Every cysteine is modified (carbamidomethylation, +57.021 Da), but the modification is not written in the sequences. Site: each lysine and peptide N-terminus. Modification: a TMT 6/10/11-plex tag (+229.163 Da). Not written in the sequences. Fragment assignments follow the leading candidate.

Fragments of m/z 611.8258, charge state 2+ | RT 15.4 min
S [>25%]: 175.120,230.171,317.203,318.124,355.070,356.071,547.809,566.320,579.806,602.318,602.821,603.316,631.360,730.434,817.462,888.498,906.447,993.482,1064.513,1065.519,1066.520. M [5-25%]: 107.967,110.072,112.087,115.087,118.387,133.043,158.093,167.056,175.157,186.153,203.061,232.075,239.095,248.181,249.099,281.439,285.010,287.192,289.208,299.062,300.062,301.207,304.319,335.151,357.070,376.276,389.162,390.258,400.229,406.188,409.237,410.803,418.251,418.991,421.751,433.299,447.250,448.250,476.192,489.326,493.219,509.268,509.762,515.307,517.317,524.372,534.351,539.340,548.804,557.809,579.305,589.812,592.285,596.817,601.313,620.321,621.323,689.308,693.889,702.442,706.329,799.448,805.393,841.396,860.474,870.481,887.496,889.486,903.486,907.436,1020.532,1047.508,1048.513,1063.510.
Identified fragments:
  230.17 cleaved tag
  175.12 y1+
  318.12 y2-NH3+
  631.36 b4+
  602.82 precursor-H2O++
  906.45 y8+
  730.43 b5+
  817.46 b6+
  317.20 b1+
  603.32 precursor-NH3++
  888.50 b7+
  133.04 Imm-C(cam)
  418.25 b2+
  1048.51 b8+
  517.32 b3+
  706.33 y6+
  799.45 b6-H2O+
  805.39 y7+
  112.09 Imm-R-NH3
  476.19 y4-NH3+
  493.22 y4+
  870.48 b7-H2O+
  389.16 y3-NH3+
  158.09 y1-NH3+
  289.21 a1+
  592.29 y5+
  489.33 a3+
  390.26 a2+
  335.15 y2+
  1020.53 a8+
  689.31 y6-NH3+
  406.19 y3+
ID: STVNVSACR, probability 0.99
Modifications: only the fixed ones
Monoisotopic mass: 1221.6339 Da
Mass error: +2.6 ppm
Share of listed intensity explained: 45%
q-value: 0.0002
Protein: High mobility group nucleosome-binding domain-containing protein 3 (Hmgn3, M0R953)
Protein positions: 148-156

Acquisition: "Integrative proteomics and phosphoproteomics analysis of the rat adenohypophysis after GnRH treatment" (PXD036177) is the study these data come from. Material from Rattus norvegicus was analysed. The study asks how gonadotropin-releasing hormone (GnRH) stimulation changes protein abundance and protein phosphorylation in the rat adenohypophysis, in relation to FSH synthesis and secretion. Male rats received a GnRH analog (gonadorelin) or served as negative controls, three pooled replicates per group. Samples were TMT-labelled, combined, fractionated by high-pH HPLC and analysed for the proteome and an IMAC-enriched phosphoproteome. Recorded for this sample: material: adenohypophysis; multiplexed conditions: negative control and GnRH (gonadorelin) treated. For digestion, trypsin was used. Acquisition: HCD on Q Exactive HF.